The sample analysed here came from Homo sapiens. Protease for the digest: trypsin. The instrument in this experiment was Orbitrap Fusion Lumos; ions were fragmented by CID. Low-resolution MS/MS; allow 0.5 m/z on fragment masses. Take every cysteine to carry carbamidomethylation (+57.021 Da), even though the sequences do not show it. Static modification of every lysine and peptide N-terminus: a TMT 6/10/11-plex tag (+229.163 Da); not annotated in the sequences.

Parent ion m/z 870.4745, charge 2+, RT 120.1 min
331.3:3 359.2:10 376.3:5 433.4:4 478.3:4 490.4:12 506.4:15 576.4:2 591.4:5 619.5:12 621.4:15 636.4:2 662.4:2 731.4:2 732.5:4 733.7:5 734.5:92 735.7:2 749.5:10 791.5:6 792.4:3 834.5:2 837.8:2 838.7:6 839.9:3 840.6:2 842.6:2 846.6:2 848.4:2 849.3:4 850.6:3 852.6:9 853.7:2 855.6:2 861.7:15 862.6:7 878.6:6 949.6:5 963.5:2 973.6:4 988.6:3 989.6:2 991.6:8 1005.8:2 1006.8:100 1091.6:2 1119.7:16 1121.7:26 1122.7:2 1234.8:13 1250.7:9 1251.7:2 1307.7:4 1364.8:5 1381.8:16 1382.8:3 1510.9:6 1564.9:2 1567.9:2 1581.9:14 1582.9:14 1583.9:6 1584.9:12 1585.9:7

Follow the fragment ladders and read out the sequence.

For precursor m/z 870.4745 and charge 2+: neutral mass 1738.934 Da.

Stepping through the y ions from the C-terminus, beginning from water plus a proton (19.018):
y1 376.3: +357.3 = K(+229.16)
y2 433.4: +57.1 = G
y3 490.4: +57.0 = G
y4 621.4: +131.0 = M
y5 749.5: +128.1 = Q
y7 949.6: +200.1 = a gap, perhaps A + E, or L/I + S, or T + V
y8 1006.8: +57.2 = G
y9 1121.7: +114.9 = D
y10 1234.8: +113.1 = L/I
y11 1381.8: +147.0 = F
Beyond the last y ion, up to the whole peptide (MH+): 358.1 = E with the terminal +229.16

Stepping through the b ions from the N-terminus, beginning from a proton (1.007):
b1 359.2: +358.2 = E with the terminal +229.16
b2 506.4: +147.2 = F
b3 619.5: +113.1 = L/I
b4 734.5: +115.0 = D
b5 791.5: +57.0 = G
b6 878.6: +87.1 = S
b7 991.6: +113.0 = L/I
b8 1119.7: +128.1 = Q
b9 1250.7: +131.0 = M
b10 1307.7: +57.0 = G
(MH+ - H2O) less the final b ion: 414.2 = a gap, perhaps G + K(+229.16)

Record: peptide EFIDGSLQMGGK, matched; mass 1738.933 Da, calculated. The mass differences alone cannot distinguish L from I.

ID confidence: firm, 99%
Fragment ions: 376.3 = y1, 433.4 = y2, 490.4 = y3, 621.4 = y4, 749.5 = y5, 949.6 = y7, 1006.8 = y8, 1121.7 = y9, 1234.8 = y10, 1381.8 = y11, 359.2 = b1, 506.4 = b2, 619.5 = b3, 734.5 = b4, 791.5 = b5, 878.6 = b6, 991.6 = b7, 1119.7 = b8, 1250.7 = b9, 1307.7 = b10, 731.4 = y5-H2O, 732.5 = y5-NH3, 988.6 = y8-H2O, 973.6 = b7-H2O, 331.3 = a1, 478.3 = a2, 591.4 = a3, 861.7 = precursor-H2O++, 735.7 = b4 isotope, 792.4 = b5 isotope, 1122.7 = y9 isotope, 1251.7 = b9 isotope, 1382.8 = y11 isotope